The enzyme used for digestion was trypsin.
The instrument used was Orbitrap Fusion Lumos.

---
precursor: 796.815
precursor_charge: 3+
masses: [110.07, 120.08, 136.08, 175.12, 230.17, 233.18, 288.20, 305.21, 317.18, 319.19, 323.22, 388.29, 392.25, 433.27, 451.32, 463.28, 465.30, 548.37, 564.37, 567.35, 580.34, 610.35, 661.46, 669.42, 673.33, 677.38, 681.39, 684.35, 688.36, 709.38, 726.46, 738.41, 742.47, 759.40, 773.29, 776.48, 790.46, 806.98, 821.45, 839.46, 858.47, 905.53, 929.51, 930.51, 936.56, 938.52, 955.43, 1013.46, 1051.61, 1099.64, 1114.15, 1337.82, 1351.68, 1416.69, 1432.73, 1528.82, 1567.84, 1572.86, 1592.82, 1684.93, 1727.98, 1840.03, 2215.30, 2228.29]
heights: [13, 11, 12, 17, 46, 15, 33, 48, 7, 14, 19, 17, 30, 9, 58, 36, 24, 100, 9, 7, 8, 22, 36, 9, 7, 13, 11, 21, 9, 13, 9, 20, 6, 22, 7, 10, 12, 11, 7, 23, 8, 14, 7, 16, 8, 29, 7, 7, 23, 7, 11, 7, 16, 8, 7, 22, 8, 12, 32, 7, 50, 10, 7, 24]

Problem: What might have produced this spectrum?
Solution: [+304.2071]-SAFQTVIK[+304.2071]EDLPK[+304.2071] (near certain, 99%)

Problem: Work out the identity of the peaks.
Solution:
y1+: 451.32
y2+: 548.37
y3+: 661.46
y4+: 776.48
y5+: 905.53
y6+: 1337.82
y6++: 669.42
b1+: 392.25
b2+: 463.28
b3+: 610.35
b4+: 738.41
b5+: 839.46
b6+: 938.52
b7+: 1051.61
b8++: 742.47
b9++: 806.98
b10+: 1727.98
b5-H2O+: 821.45
int K[+304.2071]ED: 677.38
int IK[+304.2071]ED: 790.46
F immonium: 120.08
tag ion: 305.21

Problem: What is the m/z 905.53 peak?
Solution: The annotation at m/z 905.53 is y5+, which stands for the last 5 residues (EDLPK), charge 1+.

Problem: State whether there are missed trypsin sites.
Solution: 1, C-terminal to K8.

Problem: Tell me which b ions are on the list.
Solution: b1, b2, b3, b4, b5, b6, b7, b8, b9 and b10.

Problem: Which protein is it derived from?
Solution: Laminin subunit alpha-3 (Lama3, Q61789), residues 2199 to 2211.